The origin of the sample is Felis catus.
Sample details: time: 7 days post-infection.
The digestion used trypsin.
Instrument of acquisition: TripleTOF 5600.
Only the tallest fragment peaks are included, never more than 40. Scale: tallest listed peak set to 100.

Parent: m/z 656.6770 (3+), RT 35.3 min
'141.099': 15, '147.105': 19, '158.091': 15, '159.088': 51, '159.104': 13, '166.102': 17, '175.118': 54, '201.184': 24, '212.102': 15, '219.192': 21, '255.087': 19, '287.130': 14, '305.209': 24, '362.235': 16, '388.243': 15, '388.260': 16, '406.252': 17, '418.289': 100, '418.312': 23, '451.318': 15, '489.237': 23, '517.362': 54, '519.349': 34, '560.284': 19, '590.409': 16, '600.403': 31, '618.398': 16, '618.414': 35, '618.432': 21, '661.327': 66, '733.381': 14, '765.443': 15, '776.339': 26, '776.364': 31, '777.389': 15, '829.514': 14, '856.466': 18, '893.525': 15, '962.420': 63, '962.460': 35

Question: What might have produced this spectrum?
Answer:
1) [+304.2054]-LVTM[+15.9949]QIWDTAGQER (confidence 99%)

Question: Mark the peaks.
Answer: 158.091 (y1-NH3); 159.088 (immonium W); 175.118 (y1); 287.130 (y2-NH3); 305.209 (tag ion); 418.289 (b1); 489.237 (y4); 517.362 (b2); 560.284 (y5); 590.409 (a3); 600.403 (b3-H2O); 618.414 (b3); 661.327 (y6); 765.443 (b4); 776.364 (y7); 962.420 (y8)

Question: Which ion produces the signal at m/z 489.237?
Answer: Identity of m/z 489.237: y4 - the last 4 residues (GQER), charge 1+.